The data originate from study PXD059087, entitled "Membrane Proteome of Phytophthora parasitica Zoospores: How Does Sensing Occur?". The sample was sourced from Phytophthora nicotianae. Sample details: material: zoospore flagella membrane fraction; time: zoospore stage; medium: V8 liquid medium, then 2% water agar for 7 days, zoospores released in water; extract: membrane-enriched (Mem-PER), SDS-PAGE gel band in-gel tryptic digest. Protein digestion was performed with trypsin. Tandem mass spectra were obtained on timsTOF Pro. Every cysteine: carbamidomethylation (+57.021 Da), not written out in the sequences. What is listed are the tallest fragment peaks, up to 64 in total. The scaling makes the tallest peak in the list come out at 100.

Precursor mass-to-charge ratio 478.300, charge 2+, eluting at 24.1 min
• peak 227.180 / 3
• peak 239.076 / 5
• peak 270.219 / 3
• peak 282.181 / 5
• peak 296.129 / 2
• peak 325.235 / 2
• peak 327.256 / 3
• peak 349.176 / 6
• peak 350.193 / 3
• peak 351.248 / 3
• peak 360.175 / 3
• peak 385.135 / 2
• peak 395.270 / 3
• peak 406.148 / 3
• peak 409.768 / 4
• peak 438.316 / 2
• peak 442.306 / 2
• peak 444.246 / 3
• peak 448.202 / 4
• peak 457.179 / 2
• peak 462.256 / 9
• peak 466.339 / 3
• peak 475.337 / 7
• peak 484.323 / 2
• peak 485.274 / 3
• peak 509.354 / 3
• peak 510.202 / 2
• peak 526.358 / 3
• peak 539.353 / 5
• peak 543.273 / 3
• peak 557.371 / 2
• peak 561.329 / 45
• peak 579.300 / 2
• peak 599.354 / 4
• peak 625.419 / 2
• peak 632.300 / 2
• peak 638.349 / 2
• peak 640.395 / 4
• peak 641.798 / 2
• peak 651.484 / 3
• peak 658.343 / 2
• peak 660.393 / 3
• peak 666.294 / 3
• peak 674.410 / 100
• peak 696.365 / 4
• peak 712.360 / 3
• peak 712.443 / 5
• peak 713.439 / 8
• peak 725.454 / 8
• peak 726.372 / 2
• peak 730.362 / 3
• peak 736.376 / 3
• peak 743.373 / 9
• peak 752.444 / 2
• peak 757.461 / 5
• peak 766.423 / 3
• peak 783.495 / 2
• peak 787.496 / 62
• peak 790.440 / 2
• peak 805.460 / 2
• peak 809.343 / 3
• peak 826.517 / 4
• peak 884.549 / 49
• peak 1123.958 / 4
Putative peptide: APIIVLSDK (99%)
Monoisotopic mass: 954.5750 Da
Share of listed intensity explained: 61%
Bonds covered: 6 of 8
Observed mass: 954.585 Da
Stretches of unproven order: S7-K9
Annotation:
y6: 674.410
y7: 787.496
y8: 884.549
y5: 561.329
y4: 462.256
y3: 349.176
b3: 282.181
y4-H2O: 444.246
b4: 395.270